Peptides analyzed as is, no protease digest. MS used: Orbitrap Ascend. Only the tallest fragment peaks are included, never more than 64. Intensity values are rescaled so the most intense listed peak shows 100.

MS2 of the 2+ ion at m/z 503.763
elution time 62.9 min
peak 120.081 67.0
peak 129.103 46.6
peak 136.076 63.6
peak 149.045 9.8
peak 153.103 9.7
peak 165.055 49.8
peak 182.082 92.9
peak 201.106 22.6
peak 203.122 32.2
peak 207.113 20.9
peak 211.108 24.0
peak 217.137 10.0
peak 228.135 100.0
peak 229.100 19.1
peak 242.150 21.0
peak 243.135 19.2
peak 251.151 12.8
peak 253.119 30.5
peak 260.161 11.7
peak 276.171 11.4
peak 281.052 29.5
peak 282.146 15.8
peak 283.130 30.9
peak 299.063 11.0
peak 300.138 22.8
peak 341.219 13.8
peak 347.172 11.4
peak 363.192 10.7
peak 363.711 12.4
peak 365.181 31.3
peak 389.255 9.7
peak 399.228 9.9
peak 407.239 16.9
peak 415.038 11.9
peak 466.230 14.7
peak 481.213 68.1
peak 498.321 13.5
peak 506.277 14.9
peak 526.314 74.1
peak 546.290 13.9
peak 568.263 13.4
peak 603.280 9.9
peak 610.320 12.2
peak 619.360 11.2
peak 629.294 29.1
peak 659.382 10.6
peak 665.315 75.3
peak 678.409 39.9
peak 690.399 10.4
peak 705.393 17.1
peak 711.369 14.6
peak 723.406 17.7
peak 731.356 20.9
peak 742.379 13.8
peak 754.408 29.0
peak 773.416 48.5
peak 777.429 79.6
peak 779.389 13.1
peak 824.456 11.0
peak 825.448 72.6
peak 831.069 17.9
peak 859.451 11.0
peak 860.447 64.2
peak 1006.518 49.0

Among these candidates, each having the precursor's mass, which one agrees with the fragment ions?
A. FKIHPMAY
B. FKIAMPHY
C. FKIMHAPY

Which one? A, FKIHPMAY.

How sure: 99%
Identified fragments: 182.082 [y1], 253.119 [y2], 481.213 [y4], 731.356 [y6], 859.451 [y7], 276.171 [b2], 389.255 [b3], 526.314 [b4], 754.408 [b6], 825.448 [b7], 498.321 [a4], 1006.518 [prec], 300.138 [int(PMA)], 120.081 [F immonium], 136.076 [Y immonium]
Another precursor seems to contribute: VQIPPSTTY [z=2] - 228.135 [b2], 283.130 [y2], 341.219 [b3], 568.263 [y5], 665.315 [y6], 723.406 [b7], 824.456 [b8]